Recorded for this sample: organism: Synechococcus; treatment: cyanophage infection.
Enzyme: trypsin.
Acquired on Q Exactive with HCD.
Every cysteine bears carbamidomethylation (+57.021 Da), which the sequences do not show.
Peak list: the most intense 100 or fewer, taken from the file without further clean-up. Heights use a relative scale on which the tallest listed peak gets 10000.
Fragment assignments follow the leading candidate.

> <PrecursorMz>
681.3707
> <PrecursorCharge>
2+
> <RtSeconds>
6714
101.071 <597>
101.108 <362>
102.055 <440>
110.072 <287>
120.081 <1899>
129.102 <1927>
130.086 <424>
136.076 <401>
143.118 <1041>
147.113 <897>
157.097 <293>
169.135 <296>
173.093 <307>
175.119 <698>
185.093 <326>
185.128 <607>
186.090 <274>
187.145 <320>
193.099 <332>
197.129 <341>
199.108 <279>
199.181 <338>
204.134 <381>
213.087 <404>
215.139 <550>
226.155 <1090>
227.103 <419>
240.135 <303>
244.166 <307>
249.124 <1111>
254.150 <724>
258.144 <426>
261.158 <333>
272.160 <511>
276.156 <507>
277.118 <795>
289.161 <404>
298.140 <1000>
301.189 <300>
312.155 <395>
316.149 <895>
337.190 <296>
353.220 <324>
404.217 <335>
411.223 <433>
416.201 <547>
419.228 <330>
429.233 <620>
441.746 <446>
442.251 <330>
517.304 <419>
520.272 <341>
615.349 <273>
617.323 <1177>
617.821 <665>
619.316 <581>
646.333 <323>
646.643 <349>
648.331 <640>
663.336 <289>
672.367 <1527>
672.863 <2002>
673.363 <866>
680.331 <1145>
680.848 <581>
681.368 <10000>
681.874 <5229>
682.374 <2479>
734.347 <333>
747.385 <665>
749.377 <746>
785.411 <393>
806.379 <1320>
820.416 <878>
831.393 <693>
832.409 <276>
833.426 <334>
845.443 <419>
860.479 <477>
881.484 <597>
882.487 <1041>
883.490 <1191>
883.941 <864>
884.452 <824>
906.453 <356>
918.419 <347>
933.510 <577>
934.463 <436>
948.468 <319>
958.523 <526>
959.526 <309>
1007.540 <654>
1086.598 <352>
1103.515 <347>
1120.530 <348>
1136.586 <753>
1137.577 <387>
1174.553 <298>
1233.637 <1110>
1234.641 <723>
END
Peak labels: 147.113: y1 +K; 276.156: y2 +E; 404.217: y3 +Q; 517.304: y4 +I; 646.333: y5 +E; 747.385: y6 +T; 860.479: y7 +I; 1007.540: y8 +F; 1136.586: y9 +E; 1233.637: y10 +P; 617.323: y10(2+); 226.155: b2 +KP; 615.349: b5 +EFI; 845.443: b7 +TE; 958.523: b8 +I; 1086.598: b9 +Q; 129.102: y1-18; 130.086: y1-17; 258.144: y2-18; 337.190: b3-18; 101.108: a1; 672.367: precursor-18(2+); 672.863: precursor-17(2+); 681.368: precursor(2+); 101.071: Q immonium; 102.055: E immonium; 120.081: F immonium; 617.821: y10(2+) isotope; 673.363: precursor-17(2+) isotope; 681.874: precursor(2+) isotope; 682.374: precursor(2+) 2nd isotope; 959.526: b8 isotope; 1234.641: y10 isotope
What it could be:
1. KPEFITEIQEK, 0.99
Mods: none
Elemental formula: C62H100N14O20
Calculated mass: 1360.7238 Da
Explained intensity: 54%
Backbone bonds with an ion: 10 of 10
Measured neutral mass: 1360.727 Da
Specificity: one end was not made by the enzyme